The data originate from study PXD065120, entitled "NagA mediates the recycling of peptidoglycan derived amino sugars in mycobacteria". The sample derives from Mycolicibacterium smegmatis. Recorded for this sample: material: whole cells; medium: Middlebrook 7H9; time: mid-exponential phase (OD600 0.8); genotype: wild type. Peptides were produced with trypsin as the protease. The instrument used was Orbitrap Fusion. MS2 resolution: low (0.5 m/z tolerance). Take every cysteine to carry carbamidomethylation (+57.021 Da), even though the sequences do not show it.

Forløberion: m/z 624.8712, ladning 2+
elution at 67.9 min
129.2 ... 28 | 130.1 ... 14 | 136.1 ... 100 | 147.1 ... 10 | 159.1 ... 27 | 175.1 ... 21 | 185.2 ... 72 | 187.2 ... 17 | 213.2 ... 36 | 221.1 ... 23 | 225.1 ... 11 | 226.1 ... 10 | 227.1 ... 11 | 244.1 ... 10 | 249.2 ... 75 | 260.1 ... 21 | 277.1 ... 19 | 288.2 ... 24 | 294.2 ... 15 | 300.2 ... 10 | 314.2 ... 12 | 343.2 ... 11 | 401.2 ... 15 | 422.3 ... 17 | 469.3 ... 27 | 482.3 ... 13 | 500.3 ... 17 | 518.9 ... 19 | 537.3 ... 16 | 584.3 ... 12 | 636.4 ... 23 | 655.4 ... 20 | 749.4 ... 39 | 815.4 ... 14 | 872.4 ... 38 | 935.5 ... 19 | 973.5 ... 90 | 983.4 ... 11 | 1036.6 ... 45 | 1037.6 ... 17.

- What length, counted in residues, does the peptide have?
  Length: 10 residues.

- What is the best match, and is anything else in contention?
  * IVTWLVDKFK (99%)

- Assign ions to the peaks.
  y1 (147.1), y2 (294.2), y3 (422.3), y4 (537.3), y5 (636.4), y6 (749.4), y7 (935.5), y8 (1036.6), y8²⁺ (518.9), b2 (213.2), b3 (314.2), b4 (500.3), y1-H2O (129.2), y2-NH3 (277.1), b4-H2O (482.3), a2 (185.2), immonium W (159.1), y8 M+1 (1037.6)

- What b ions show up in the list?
  b2, b3 and b4.

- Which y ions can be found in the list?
  y1, y2, y3, y4, y5, y6, y7 and y8.

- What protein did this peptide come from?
  Chaperone protein DnaK (dnaK, A0QQC8), residues 208 to 217.